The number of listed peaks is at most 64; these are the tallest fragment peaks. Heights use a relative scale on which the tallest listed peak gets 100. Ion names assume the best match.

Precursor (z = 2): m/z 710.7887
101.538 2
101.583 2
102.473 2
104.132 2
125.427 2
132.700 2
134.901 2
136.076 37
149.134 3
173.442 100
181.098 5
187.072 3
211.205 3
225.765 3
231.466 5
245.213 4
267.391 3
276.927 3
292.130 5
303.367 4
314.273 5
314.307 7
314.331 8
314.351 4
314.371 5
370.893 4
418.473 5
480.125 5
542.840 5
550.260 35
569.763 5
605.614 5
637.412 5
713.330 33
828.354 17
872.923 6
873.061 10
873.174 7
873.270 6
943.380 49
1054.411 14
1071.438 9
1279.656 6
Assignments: y4 550.260, y5 +Y 713.330, y6 +D 828.354, y7 +D 943.380, y8 +Q 1071.438, b2 +GE 187.072, y8-NH3 1054.411, YQ internal 292.130, Imm-Y 136.076
Putative peptide: GEYQDDYPRDY (99%)
Theoretical neutral mass: 1419.5579 Da
Backbone bonds with an ion: 6 of 10
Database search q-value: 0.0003
Organism: Homo sapiens
Order taken from the database: G1-E2, P8-Y11

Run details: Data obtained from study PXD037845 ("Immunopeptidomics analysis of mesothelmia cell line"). Derived from Homo sapiens. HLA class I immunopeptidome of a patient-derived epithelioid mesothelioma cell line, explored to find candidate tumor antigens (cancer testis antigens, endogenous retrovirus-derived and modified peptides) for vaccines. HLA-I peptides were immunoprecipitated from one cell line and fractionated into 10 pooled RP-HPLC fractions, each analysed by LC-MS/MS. Cryomilled cells lysed in IGEPAL buffer; HLA-I complexes captured with W6/32 antibody, eluted with 10% acetic acid, RP-HPLC fractionated into 48 fractions concatenated to 10; nanoLC C18 Orbitrap Fusion DDA, HCD, no enzyme. The peptides were not produced by a protease digestion step. The mass spectrometer was Orbitrap Fusion.